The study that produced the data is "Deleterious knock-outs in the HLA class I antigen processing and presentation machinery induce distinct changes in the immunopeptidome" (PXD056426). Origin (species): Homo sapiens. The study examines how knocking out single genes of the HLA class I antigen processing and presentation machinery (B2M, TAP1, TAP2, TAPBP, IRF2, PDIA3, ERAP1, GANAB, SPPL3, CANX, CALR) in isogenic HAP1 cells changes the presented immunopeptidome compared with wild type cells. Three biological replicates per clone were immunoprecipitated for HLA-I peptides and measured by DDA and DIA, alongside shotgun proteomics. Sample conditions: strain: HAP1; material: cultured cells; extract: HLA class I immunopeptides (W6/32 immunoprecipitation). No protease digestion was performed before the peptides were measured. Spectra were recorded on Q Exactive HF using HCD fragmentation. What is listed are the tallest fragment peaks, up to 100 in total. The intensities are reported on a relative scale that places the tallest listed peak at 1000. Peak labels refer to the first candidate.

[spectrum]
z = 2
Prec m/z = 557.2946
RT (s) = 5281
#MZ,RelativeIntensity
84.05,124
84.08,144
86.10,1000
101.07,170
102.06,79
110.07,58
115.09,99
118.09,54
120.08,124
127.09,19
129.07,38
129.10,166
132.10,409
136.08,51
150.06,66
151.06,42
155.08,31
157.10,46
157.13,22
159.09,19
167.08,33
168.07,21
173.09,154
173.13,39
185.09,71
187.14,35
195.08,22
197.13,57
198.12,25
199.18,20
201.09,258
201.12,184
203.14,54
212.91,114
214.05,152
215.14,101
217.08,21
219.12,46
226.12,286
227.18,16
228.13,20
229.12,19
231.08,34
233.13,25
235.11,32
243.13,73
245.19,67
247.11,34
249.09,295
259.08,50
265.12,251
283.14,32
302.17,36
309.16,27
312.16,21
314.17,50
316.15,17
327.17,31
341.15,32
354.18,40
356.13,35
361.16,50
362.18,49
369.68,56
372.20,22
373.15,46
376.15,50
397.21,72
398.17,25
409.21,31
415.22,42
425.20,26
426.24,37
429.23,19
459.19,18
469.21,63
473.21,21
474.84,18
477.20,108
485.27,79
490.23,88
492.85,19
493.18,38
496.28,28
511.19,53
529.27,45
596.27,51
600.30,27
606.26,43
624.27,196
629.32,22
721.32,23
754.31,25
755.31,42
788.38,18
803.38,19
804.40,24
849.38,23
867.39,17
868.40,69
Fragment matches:
mz,ion
132.10,y1
203.14,y2
485.27,y5
600.30,y6
201.09,b2
314.17,b3
415.22,b4
629.32,b6
397.21,b4-H2O
496.28,b5-H2O
173.09,a2
283.14,internal PQG
312.16,internal VDP
316.15,internal TVD
341.15,internal DPQ
354.18,internal PQGA
398.17,internal DPQG
429.23,internal LTVD
84.05,E-H2O immonium
86.10,L/I immonium
101.07,Q immonium
102.06,E immonium
Peptide candidates:
1. AELTVDPQGAL (firm, 99%)
PTMs: none
Formula: C48H80N12O18
Calculated monoisotopic mass: 1112.5714 Da
Mass error: +3.0 ppm
Intensity explained: 37%
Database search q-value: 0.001
Protein's organism: Homo sapiens